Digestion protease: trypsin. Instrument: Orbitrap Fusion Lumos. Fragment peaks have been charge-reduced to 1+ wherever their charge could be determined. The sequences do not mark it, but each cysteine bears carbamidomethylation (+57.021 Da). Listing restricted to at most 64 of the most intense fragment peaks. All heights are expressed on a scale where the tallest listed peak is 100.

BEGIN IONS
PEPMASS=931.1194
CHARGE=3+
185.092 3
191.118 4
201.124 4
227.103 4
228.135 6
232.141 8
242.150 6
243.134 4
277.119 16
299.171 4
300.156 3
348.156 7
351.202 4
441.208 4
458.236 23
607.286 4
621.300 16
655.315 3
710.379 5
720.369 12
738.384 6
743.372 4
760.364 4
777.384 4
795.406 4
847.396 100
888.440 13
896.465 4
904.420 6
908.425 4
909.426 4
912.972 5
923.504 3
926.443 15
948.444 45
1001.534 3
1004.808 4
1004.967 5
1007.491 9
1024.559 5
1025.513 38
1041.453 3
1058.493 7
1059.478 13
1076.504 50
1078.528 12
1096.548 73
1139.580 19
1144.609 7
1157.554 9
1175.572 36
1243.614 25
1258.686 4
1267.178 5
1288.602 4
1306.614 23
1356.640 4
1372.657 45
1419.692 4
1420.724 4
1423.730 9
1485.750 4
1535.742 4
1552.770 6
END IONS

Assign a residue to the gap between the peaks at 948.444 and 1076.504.
Observed 128.060, residue mass 128.059, matched to glutamine (Q).

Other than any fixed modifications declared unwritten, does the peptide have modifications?
No, nothing to report.

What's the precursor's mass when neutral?
Computed: 2790.336 Da. Method: (m/z − 1.00728) × 3.

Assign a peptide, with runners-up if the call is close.
EPGLNNIGMVAFEIMVQTPEYPEGR
Confidence: 99%

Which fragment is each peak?
227.10 -> b2, 228.14 -> internal-LN, 232.14 -> y2, 243.13 -> internal-EI, 277.12 -> internal-FE, 348.16 -> internal-AFE, 441.21 -> y4-NH3, 458.24 -> y4, 607.29 -> b6-H2O, 621.30 -> y5, 720.37 -> b7-H2O, 738.38 -> b7, 777.38 -> b8-H2O, 795.41 -> b8, 847.40 -> y7, 908.43 -> b9-H2O, 909.43 -> b9-H2O M+1, 926.44 -> b9, 948.44 -> y8, 1007.49 -> b10-H2O, 1025.51 -> b10, 1058.49 -> y9-H2O, 1059.48 -> y9-NH3, 1076.50 -> y9, 1078.53 -> b11-H2O, 1096.55 -> b11, 1157.55 -> y10-H2O, 1175.57 -> y10, 1243.61 -> b12, 1288.60 -> y11-H2O, 1306.61 -> y11, 1372.66 -> b13, 1419.69 -> y12, 1485.75 -> b14

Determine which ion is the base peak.
m/z: 847.396 | Ion: y7 | Description: the last 7 residues (PEYPEGR), charge 1+